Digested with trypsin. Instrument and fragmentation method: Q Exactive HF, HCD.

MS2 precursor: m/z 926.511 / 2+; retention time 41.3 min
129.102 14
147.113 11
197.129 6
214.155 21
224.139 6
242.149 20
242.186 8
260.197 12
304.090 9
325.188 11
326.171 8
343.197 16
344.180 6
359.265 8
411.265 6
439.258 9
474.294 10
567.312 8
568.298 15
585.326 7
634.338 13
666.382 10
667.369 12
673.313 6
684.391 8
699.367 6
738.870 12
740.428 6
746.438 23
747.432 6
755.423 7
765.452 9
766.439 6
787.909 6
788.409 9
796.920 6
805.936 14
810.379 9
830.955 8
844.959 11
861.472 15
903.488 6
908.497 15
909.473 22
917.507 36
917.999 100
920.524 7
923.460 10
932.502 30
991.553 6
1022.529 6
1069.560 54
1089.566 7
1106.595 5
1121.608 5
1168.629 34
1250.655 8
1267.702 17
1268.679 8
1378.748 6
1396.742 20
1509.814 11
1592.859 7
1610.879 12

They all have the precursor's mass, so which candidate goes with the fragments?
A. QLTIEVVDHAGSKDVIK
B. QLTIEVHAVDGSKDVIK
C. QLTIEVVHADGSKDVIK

C, that is, QLTIEVVHADGSKDVIK. b and y ions matched in the spectrum: 22 for A, 23 for B and 25 for C.

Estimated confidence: 0.99
Fragment ions: y(1)-H2O = 129.102, y(1) = 147.113, a(2) = 214.155, b(2)-H2O = 224.139, b(2) = 242.149, y(2)-H2O = 242.186, y(2) = 260.197, b(3)-H2O = 325.188, b(3)-NH3 = 326.171, b(3) = 343.197, internal TIE = 344.180, y(3) = 359.265, b(4)-NH3 = 439.258, y(4) = 474.294, b(5)-H2O = 567.312, b(5)-NH3 = 568.298, b(5) = 585.326, b(6)-H2O = 666.382, b(6)-NH3 = 667.369, b(6) = 684.391, b(14)-NH3 2+ = 738.870, y(7) = 746.438, y(14) 2+ = 755.423, b(7)-H2O = 765.452, b(7)-NH3 = 766.439, b(15)-H2O 2+ = 787.909, b(15)-NH3 2+ = 788.409, b(15) 2+ = 796.920, y(15) 2+ = 805.936, b(16)-NH3 2+ = 844.959, y(8) = 861.472, b(8)-NH3 = 903.488, precursor-H2O 2+ = 917.507, precursor-NH3 2+ = 917.999, b(8) = 920.524, y(9) = 932.502, b(9) = 991.553, y(10) = 1069.560, b(10)-NH3 = 1089.566, b(10) = 1106.595, y(11) = 1168.629, b(12) = 1250.655, y(12) = 1267.702, b(13) = 1378.748, y(13) = 1396.742, y(14) = 1509.814, y(15) = 1610.879